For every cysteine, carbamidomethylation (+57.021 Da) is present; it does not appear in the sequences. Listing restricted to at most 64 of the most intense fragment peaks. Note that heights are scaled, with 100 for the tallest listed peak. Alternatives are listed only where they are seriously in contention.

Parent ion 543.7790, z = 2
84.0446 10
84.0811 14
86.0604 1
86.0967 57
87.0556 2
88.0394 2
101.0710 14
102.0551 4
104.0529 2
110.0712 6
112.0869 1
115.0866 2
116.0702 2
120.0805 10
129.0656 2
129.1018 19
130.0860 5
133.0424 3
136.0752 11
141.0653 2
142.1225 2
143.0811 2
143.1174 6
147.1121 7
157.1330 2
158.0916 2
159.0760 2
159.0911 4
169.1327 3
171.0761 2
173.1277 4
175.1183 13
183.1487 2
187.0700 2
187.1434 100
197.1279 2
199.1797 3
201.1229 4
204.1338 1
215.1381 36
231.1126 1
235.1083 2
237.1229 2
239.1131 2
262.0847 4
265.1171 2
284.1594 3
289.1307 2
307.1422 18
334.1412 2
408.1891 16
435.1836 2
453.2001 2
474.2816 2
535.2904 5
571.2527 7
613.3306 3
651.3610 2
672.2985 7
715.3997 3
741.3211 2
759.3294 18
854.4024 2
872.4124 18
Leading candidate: TLLSTYTCK (prob. 99%)
Modifications: only the fixed ones
Chemical formula: C47H79N11O16S
Mass error: +0.7 ppm
Share of listed intensity explained: 72%
Bonds covered: 7 of 8
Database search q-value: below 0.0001
Source protein: Helicase ATP-binding domain-containing protein (PTTT1_LOCUS40659, A0A8J9X5G1)
Location: 306-314
Organism: Phaeodactylum tricornutum
Ion assignments:
- imm. K-NH3, 84.0811
- imm. L/I, 86.0967
- y_1-H2O, 129.1018
- y_1-NH3, 130.0860
- imm. C(cam), 133.0424
- imm. Y, 136.0752
- y_1, 147.1121
- internal-LS-CO, 173.1277
- a_2, 187.1434
- b_2-H2O, 197.1279
- internal-LS, 201.1229
- b_2, 215.1381
- internal-TY-CO, 237.1229
- internal-TC, 262.0847
- internal-TY, 265.1171
- y_2-H2O, 289.1307
- y_2, 307.1422
- y_3, 408.1891
- y_4, 571.2527
- y_5, 672.2985
- y_6-H2O, 741.3211
- y_6, 759.3294
- y_7-H2O, 854.4024
- y_7, 872.4124

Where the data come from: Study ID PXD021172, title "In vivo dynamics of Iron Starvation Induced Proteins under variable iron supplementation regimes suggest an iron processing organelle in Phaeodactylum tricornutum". This sample is of Phaeodactylum tricornutum origin. Sample conditions: material: cells. The protease here was trypsin. The experiment used Q Exactive Plus as its mass spectrometer.